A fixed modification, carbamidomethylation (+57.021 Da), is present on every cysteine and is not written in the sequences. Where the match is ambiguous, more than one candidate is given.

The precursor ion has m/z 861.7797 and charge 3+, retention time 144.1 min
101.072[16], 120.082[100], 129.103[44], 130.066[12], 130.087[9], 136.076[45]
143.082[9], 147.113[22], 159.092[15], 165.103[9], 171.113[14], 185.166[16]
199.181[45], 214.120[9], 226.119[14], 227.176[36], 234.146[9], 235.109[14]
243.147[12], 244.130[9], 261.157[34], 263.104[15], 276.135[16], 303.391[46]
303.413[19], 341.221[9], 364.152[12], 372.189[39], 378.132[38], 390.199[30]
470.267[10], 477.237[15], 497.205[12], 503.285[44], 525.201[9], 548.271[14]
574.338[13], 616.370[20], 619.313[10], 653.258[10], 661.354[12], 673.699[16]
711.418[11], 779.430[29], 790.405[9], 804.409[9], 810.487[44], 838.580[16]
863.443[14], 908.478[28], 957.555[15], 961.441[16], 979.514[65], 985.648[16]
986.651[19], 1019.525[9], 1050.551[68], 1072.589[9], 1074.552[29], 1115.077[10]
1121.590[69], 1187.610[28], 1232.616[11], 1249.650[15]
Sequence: LLNKQNVFDDFQAAAEYLIENK
Certainty: 99%
Modified residues: none
Chemical formula: C117H179N29O37
Precursor mass error: +6.0 ppm
Intensity explained: 72%
Cleavages seen: 18 of 21
Order taken from the database: K4-N6
Peak assignments: 101.072 -> imm. Q; 120.082 -> imm. F; 129.103 -> y(1)-H2O; 130.087 -> y(1)-NH3; 136.076 -> imm. Y; 143.082 -> int. AA; 147.113 -> y(1); 199.181 -> a(2); 214.120 -> int. NV; 227.176 -> b(2); 235.109 -> int. FD-CO; 243.147 -> y(2)-H2O; 244.130 -> y(2)-NH3; 261.157 -> y(2); 263.104 -> int. FD; 276.135 -> int. FQ; 341.221 -> b(3); 364.152 -> int. AEY; 372.189 -> y(3)-H2O; 378.132 -> int. FDD; 390.199 -> y(3); 477.237 -> int. AEYL; 503.285 -> y(4); 525.201 -> int. FDDF; 616.370 -> y(5); 711.418 -> b(6); 779.430 -> y(6); 810.487 -> b(7); 908.478 -> y(7); 957.555 -> b(8); 979.514 -> y(8); 1050.551 -> y(9); 1072.589 -> b(9); 1121.590 -> y(10); 1187.610 -> b(10); 1232.616 -> y(11)-NH3; 1249.650 -> y(11)

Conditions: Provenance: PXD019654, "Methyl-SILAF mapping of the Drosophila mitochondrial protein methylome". Derived from Drosophila melanogaster. Proteolysis was carried out with trypsin. Fragmented by HCD.